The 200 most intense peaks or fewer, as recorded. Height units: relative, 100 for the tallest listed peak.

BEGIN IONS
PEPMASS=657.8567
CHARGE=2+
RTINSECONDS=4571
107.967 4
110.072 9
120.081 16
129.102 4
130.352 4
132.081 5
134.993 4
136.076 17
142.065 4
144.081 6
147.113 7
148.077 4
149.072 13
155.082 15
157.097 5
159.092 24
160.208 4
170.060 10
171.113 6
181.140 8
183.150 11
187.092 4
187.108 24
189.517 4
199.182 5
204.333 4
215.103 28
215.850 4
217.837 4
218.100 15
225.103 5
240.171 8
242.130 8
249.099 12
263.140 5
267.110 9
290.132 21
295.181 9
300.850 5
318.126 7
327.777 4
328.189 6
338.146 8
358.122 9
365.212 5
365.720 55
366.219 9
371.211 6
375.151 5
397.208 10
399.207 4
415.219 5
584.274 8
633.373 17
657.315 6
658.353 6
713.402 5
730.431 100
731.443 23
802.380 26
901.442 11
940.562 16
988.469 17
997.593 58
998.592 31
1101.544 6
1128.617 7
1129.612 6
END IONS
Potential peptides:
1. WMGPIPPAVNAR[+6.0201] 0.99
Modifications: a heavy SILAC label on R12
Elemental formula: C54[13C]6H93N17O14S
Theoretical neutral mass: 1313.7010 Da
Bond coverage: 6 of 11
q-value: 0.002
Source protein: Glutathione S-transferase kappa 1 (GSTK1, Q9Y2Q3)
Position in protein: 214-225
Neutral mass: 1313.699 Da
Matched peaks: 155.082 internal GP, 159.092 imm W, 171.113 internal AV, 181.140 y1, 290.132 a2, 318.126 b2, 365.720 y7++, 366.219 y7++ 13C, 375.151 b3, 399.207 internal MGPI, 633.373 y6, 713.402 y7-NH3, 730.431 y7, 940.562 y9, 997.593 y10, 998.592 y10 13C, 1128.617 y11, 1129.612 y11 13C

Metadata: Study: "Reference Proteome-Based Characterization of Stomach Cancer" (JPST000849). The sample material stems from Homo sapiens. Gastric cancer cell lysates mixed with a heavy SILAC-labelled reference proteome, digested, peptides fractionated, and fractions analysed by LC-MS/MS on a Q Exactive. The sample: strain: SNU-1; material: cells; health: stomach cancer; fraction: fraction 7. Protease for the digest: trypsin. Instrument and fragmentation method: Q Exactive, HCD.